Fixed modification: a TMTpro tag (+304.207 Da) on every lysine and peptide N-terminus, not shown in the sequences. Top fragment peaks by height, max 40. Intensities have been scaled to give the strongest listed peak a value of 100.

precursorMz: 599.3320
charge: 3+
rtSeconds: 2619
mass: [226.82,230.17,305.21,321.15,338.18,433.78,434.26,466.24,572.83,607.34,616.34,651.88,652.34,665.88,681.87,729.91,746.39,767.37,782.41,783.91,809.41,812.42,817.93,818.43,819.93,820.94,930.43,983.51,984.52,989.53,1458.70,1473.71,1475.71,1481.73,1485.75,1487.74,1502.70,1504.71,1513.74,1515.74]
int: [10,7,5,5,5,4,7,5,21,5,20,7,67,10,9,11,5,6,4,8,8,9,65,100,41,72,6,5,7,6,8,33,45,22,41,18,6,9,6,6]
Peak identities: 338.18 y2 +YR; 466.24 y3 +Q; 652.34 y5 +SV; 767.37 y6 +D; 930.43 y7 +Y; 681.87 y8(2+) +K; 434.26 b1 +E; 433.78 b2(2+) +K; 572.83 b4(2+) +YD; 616.34 b5(2+) +S; 665.88 b6(2+) +V; 729.91 b7(2+) +Q; 321.15 y2-NH3; 607.34 b5-H2O(2+); 305.21 tag ion
Peptide matches:
#1 EKYDSVQYR: 0.99
Modifications: only the fixed ones | Precursor mass error: -1.1 ppm | From protein: FHA domain-containing protein (Bd0473, Q6MQJ3) | Position in protein: 268-276

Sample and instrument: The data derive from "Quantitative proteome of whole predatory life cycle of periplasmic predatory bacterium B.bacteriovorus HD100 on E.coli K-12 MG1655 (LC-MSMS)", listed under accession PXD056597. The origin of the sample is Bdellovibrio bacteriovorus HD100. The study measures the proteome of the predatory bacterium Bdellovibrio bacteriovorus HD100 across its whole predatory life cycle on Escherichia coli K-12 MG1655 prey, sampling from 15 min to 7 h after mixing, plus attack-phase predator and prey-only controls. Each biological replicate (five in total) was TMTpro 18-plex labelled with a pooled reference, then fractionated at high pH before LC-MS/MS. Sample details: strain: HD100 and K-12 MG1655; material: cell pellet; genotype: wild type; medium: Ca/HEPES buffer. Digestion was done with trypsin. Analysis was carried out on Orbitrap Fusion Lumos.